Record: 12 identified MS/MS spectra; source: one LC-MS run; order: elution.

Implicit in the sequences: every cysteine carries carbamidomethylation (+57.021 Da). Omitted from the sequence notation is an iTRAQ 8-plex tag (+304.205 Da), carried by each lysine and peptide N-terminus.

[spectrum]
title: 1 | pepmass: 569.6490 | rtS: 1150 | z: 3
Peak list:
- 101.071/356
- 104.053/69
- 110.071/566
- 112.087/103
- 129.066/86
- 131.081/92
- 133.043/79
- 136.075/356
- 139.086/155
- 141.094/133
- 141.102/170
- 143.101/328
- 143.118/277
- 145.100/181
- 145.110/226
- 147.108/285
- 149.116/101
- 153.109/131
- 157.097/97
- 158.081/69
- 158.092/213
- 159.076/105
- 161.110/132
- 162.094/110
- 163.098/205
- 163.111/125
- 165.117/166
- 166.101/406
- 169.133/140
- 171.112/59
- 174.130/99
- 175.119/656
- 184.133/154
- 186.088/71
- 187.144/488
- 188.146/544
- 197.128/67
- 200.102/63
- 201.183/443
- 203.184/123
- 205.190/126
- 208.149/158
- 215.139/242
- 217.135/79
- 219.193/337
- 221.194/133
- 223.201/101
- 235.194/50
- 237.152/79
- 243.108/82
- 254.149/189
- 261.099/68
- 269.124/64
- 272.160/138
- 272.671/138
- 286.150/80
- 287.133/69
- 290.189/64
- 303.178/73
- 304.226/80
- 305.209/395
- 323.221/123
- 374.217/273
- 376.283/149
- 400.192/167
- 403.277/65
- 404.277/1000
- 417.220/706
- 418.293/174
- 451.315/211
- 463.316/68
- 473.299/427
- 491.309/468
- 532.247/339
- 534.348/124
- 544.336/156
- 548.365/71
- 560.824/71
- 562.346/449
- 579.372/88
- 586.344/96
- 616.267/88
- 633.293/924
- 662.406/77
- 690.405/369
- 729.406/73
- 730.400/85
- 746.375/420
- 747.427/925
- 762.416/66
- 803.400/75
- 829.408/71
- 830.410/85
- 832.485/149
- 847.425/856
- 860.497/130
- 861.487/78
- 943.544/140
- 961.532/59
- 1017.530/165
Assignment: VSAQGITLTDNQR
Est. probability: 99%
Peak annotations:
* 101.071 = Q immonium
* 112.087 = R-NH3 immonium
* 131.081 = internal SA-CO
* 143.118 = internal GI-CO
* 158.092 = y1-NH3+
* 159.076 = internal SA
* 171.112 = internal GI
* 175.119 = y1+
* 186.088 = internal QG
* 187.144 = internal IT-CO
* 197.128 = internal IT-H2O
* 200.102 = internal AQ
* 215.139 = internal IT
* 243.108 = internal NQ
* 254.149 = internal GIT-H2O
* 269.124 = internal SAQ-H2O
* 272.160 = internal GIT
* 286.150 = y2-NH3+
* 287.133 = internal SAQ
* 303.178 = y2+
* 305.209 = cleaved tag
* 376.283 = a1+
* 400.192 = y3-NH3+
* 404.277 = b1+
* 417.220 = y3+
* 463.316 = a2+
* 473.299 = b2-H2O+
* 491.309 = b2+
* 532.247 = y4+
* 534.348 = a3+
* 544.336 = b3-H2O+
* 562.346 = b3+
* 616.267 = y5-NH3+
* 633.293 = y5+
* 690.405 = b4+
* 730.400 = b5-NH3+
* 746.375 = y6+
* 747.427 = b5+
* 829.408 = y7-H2O+
* 847.425 = y7+
* 943.544 = b7-H2O+
* 1017.530 = y9+

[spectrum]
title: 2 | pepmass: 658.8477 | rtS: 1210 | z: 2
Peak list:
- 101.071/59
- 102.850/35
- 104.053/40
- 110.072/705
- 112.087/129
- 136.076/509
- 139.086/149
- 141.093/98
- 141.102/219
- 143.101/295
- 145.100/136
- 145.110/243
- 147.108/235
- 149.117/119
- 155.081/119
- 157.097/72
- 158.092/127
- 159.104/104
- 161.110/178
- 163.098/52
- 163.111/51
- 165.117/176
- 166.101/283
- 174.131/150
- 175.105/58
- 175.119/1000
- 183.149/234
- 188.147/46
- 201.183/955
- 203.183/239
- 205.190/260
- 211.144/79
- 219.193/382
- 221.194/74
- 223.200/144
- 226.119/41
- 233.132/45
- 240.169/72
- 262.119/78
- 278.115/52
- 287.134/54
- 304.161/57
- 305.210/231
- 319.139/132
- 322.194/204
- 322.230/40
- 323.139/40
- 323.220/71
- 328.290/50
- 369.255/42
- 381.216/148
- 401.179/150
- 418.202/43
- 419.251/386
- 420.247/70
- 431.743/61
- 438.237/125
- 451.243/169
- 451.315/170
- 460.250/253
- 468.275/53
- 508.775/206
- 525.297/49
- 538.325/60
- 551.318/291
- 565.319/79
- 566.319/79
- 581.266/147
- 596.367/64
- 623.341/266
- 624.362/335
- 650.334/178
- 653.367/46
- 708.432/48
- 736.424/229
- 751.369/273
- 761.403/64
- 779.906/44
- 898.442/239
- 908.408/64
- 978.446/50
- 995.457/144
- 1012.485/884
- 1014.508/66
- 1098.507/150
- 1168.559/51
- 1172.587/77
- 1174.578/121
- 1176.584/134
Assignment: NFGLYNER
Est. probability: 99%
Peak annotations:
* 112.087 = R-NH3 immonium
* 136.076 = Y immonium
* 158.092 = y1-NH3+
* 175.119 = y1+
* 287.134 = y2-NH3+
* 304.161 = y2+
* 305.210 = cleaved tag
* 401.179 = y3-NH3+
* 418.202 = y3+
* 419.251 = b1+
* 538.325 = a2+
* 566.319 = b2+
* 581.266 = y4+
* 623.341 = b3+
* 650.334 = prec-NH3++
* 708.432 = a4+
* 736.424 = b4+
* 751.369 = y6+
* 898.442 = y7+

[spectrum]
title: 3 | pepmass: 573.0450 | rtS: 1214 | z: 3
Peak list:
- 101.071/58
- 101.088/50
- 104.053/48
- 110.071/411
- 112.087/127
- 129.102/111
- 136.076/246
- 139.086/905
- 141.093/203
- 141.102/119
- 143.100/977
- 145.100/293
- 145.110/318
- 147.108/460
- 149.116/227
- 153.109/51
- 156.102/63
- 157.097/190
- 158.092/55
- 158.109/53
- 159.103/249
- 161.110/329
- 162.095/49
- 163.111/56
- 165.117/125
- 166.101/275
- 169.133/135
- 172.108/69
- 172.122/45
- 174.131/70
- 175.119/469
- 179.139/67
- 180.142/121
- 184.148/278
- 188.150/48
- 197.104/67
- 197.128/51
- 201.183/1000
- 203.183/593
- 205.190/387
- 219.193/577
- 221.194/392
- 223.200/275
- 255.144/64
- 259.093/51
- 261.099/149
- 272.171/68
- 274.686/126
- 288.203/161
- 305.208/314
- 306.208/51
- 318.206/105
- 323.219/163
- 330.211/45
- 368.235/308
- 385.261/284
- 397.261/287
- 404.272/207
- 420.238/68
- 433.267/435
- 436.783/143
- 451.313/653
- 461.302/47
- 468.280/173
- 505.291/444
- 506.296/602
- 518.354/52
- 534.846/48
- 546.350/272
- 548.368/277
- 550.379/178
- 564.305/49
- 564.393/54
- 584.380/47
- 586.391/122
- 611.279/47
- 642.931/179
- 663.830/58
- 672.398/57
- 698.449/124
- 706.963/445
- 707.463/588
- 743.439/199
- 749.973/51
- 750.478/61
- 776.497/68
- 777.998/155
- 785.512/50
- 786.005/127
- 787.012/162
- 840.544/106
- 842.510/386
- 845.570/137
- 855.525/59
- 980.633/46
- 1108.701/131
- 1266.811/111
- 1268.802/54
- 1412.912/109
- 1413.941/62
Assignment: QIIGRPVVVK
Est. probability: 90%
Peak annotations:
* 101.071 = Q immonium
* 112.087 = R-NH3 immonium
* 305.208 = cleaved tag
* 433.267 = b1+
* 436.783 = b5++
* 451.313 = y1+
* 518.354 = a2+
* 534.846 = b7++
* 546.350 = b2+
* 550.379 = y2+
* 584.380 = b8++
* 586.391 = y8++
* 642.931 = y9++
* 698.449 = b4-H2O+
* 845.570 = y5+
* 855.525 = b5-NH3+
* 1266.811 = b9+

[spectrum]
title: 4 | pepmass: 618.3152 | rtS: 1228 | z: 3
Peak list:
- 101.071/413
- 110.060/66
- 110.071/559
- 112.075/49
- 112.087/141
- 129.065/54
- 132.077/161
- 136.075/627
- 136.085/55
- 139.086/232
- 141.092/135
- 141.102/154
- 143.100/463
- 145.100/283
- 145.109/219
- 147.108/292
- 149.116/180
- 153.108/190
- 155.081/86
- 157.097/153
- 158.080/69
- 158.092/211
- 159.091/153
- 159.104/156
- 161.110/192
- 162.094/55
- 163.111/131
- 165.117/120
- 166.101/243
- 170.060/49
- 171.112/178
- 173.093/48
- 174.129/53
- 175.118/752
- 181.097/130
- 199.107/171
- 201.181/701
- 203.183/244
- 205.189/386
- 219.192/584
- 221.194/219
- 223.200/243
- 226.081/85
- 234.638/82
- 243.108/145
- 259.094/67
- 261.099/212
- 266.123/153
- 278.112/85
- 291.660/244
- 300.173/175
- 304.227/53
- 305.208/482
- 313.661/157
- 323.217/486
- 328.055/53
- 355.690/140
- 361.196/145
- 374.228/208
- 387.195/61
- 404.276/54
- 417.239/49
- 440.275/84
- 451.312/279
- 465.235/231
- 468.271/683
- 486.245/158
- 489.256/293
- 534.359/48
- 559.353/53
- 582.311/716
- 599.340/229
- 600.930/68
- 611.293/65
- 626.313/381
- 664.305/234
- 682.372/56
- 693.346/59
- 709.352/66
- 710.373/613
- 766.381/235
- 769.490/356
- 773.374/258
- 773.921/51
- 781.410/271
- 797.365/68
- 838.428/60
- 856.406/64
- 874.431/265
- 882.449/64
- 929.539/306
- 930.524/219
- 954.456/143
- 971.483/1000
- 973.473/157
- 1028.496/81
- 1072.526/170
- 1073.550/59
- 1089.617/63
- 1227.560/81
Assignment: YNQATPTFHQWR
Est. probability: 99%
Peak annotations:
* 101.071 = Q immonium
* 110.071 = H immonium
* 112.087 = R-NH3 immonium
* 136.075 = Y immonium
* 158.092 = y1-NH3+
* 159.091 = W immonium
* 175.118 = y1+
* 313.661 = y4++
* 361.196 = y2+
* 387.195 = y5++
* 440.275 = a1+
* 468.271 = b1+
* 486.245 = y7++
* 489.256 = y3+
* 582.311 = b2+
* 611.293 = internal PTFHQ
* 626.313 = y4+
* 682.372 = a3+
* 693.346 = y11++
* 710.373 = b3+
* 773.374 = y5+
* 781.410 = b4+
* 797.365 = internal PTFHQW
* 856.406 = y6-H2O+
* 874.431 = y6+
* 882.449 = b5+
* 954.456 = y7-NH3+
* 971.483 = y7+
* 1072.526 = y8+

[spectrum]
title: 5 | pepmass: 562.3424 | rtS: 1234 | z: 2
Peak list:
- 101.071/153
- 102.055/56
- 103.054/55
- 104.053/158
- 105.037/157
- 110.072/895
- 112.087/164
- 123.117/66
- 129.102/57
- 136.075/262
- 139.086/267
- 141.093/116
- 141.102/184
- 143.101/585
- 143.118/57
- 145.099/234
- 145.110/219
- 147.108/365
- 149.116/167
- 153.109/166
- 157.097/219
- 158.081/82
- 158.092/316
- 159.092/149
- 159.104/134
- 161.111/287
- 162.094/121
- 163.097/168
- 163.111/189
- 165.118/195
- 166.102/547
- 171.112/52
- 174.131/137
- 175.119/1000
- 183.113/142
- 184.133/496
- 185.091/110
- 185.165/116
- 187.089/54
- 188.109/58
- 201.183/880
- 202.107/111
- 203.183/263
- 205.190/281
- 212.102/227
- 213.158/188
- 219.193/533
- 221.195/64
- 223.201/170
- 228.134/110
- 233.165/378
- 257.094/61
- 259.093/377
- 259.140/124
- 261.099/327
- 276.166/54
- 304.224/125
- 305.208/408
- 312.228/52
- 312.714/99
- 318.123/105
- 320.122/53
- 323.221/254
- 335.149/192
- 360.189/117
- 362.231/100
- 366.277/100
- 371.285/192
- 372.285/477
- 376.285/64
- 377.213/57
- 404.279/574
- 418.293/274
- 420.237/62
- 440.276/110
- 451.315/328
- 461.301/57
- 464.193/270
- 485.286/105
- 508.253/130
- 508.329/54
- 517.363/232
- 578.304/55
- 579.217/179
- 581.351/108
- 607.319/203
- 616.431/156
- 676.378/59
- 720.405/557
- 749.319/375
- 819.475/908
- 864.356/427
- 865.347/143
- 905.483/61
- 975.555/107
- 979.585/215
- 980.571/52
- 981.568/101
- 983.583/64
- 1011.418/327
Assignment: VIVMTTR
Est. probability: 99%
Peak annotations:
* 104.053 = M immonium
* 112.087 = R-NH3 immonium
* 158.092 = y1-NH3+
* 175.119 = y1+
* 259.140 = y2-NH3+
* 276.166 = y2+
* 360.189 = y3-NH3+
* 376.285 = a1+
* 377.213 = y3+
* 404.279 = b1+
* 508.253 = y4+
* 517.363 = b2+
* 607.319 = y5+
* 616.431 = b3+
* 720.405 = y6+

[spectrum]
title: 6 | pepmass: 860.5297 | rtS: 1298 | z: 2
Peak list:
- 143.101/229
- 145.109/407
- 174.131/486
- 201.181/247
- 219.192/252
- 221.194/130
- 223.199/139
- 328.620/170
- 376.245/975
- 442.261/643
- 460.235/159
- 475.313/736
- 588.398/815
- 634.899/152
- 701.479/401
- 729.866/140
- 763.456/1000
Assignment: AVLIAGQPGTGK
Est. probability: 90%
Peak annotations:
* 376.245 = b1+
* 475.313 = b2+
* 588.398 = b3+
* 701.479 = b4+
* 763.456 = y5+

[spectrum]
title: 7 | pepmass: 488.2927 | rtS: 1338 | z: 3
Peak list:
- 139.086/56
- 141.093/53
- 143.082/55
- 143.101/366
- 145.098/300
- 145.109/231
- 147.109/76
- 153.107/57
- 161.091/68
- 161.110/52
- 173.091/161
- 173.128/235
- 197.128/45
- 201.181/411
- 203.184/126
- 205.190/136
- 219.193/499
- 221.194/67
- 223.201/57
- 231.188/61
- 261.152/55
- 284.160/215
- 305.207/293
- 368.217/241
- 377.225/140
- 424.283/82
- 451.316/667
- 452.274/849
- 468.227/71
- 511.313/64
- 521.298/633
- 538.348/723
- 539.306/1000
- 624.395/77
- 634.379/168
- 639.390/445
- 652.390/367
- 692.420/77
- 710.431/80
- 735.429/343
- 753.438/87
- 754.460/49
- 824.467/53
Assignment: FSITATSK
Est. probability: 99%
Peak annotations:
* 173.091 = internal TA
* 305.207 = cleaved tag
* 424.283 = a1+
* 451.316 = y1+
* 452.274 = b1+
* 511.313 = a2+
* 521.298 = b2-H2O+
* 538.348 = y2+
* 539.306 = b2+
* 624.395 = a3+
* 634.379 = b3-H2O+
* 639.390 = y3+
* 652.390 = b3+
* 692.420 = y4-H2O+
* 710.431 = y4+
* 735.429 = b4-H2O+
* 753.438 = b4+
* 824.467 = b5+

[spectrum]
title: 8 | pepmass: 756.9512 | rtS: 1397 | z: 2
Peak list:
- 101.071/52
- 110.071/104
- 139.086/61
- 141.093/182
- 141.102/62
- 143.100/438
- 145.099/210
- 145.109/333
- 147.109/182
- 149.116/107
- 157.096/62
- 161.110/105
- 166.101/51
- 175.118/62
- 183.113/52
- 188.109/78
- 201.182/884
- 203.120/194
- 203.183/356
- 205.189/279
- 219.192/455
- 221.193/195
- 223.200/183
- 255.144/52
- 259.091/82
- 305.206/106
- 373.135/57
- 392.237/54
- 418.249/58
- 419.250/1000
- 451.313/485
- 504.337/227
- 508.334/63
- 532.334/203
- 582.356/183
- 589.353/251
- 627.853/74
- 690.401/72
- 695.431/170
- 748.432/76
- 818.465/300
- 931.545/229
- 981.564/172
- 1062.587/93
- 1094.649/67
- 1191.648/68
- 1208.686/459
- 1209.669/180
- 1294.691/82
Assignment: NLGTQLMK
Est. probability: 99%
Peak annotations:
* 101.071 = Q immonium
* 419.250 = b1+
* 451.313 = y1+
* 504.337 = a2+
* 532.334 = b2+
* 582.356 = y2+
* 589.353 = b3+
* 690.401 = b4+
* 695.431 = y3+
* 748.432 = prec-NH3++
* 818.465 = b5+
* 931.545 = b6+
* 981.564 = y6+
* 1062.587 = b7+
* 1094.649 = y7+

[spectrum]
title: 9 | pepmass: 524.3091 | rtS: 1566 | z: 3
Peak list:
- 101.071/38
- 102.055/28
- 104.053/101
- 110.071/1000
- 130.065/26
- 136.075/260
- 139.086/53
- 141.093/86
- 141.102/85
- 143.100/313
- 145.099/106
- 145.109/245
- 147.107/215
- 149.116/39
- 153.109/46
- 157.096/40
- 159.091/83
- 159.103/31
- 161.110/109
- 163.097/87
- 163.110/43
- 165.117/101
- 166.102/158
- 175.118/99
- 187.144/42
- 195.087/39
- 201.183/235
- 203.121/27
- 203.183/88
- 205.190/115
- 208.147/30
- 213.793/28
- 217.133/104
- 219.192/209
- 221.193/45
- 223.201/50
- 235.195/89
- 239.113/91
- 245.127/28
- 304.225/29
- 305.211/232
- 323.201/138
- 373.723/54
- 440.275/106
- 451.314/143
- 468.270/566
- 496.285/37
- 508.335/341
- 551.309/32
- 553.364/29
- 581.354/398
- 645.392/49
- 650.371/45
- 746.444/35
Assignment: YIPFTHGK
Est. probability: 98%
Peak annotations:
* 110.071 = H immonium
* 136.075 = Y immonium
* 195.087 = internal HG
* 217.133 = internal PF-CO
* 239.113 = internal TH
* 245.127 = internal PF
* 305.211 = cleaved tag
* 323.201 = y3++
* 373.723 = y4++
* 440.275 = a1+
* 451.314 = y1+
* 468.270 = b1+
* 508.335 = y2+
* 553.364 = a2+
* 581.354 = b2+
* 645.392 = y3+
* 746.444 = y4+

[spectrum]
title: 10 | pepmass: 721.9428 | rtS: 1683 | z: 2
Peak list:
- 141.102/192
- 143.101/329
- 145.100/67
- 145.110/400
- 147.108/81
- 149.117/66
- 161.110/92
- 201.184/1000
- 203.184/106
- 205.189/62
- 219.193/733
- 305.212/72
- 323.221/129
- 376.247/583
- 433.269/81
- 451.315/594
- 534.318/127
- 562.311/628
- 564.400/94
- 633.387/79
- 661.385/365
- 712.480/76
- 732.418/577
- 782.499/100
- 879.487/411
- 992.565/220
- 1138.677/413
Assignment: AGEVAFIK
Est. probability: 99%
Peak annotations:
* 305.212 = cleaved tag
* 376.247 = b1+
* 433.269 = b2+
* 451.315 = y1+
* 534.318 = y7++
* 562.311 = b3+
* 564.400 = y2+
* 633.387 = a4+
* 661.385 = b4+
* 732.418 = b5+
* 782.499 = y4+
* 879.487 = b6+
* 992.565 = b7+

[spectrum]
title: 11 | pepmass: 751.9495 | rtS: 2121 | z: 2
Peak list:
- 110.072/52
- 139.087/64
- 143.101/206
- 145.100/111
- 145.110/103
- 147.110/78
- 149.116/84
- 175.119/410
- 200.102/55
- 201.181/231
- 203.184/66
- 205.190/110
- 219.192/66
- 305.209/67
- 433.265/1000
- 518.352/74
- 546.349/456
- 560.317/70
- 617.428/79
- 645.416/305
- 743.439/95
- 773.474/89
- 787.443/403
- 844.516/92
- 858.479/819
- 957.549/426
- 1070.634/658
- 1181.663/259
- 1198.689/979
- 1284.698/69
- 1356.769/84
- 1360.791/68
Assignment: QLVAGAVAGAVSR
Est. probability: 99%
Peak annotations:
* 175.119 = y1+
* 200.102 = internal AGA
* 305.209 = cleaved tag
* 433.265 = b1+
* 518.352 = a2+
* 546.349 = b2+
* 560.317 = y6+
* 617.428 = a3+
* 645.416 = b3+
* 743.439 = prec-NH3++
* 773.474 = b5+
* 787.443 = y9+
* 844.516 = b6+
* 858.479 = y10+
* 957.549 = y11+
* 1070.634 = y12+

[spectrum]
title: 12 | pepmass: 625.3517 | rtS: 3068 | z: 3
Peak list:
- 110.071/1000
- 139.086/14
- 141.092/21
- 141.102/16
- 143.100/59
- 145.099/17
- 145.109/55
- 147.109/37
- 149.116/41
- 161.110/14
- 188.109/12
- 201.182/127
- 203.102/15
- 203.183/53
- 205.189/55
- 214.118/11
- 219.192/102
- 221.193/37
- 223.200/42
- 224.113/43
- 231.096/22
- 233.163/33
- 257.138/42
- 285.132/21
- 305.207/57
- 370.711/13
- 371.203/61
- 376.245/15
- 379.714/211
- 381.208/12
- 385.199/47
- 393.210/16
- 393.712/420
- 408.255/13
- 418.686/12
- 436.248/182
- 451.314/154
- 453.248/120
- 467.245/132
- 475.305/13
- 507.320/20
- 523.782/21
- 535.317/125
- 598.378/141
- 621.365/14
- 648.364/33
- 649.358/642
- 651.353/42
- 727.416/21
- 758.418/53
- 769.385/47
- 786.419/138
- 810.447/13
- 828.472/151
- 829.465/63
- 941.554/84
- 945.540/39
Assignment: MVNHFITEFK
Est. probability: 99%
Peak annotations:
* 110.071 = H immonium
* 203.102 = internal TE-CO
* 214.118 = internal VN
* 231.096 = internal TE
* 257.138 = internal HF-CO
* 285.132 = internal HF
* 305.207 = cleaved tag
* 385.199 = b4-NH3++
* 393.712 = b4++
* 408.255 = a1+
* 436.248 = b1+
* 451.314 = y1+
* 467.245 = b5++
* 507.320 = a2+
* 523.782 = b6++
* 535.317 = b2+
* 598.378 = y2+
* 621.365 = a3+
* 649.358 = b3+
* 727.416 = y3+
* 758.418 = a4+
* 769.385 = b4-NH3+
* 786.419 = b4+
* 810.447 = y4-H2O+
* 828.472 = y4+
* 941.554 = y5+

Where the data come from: Peptides were generated by digestion with trypsin. The peptides were measured on Q Exactive.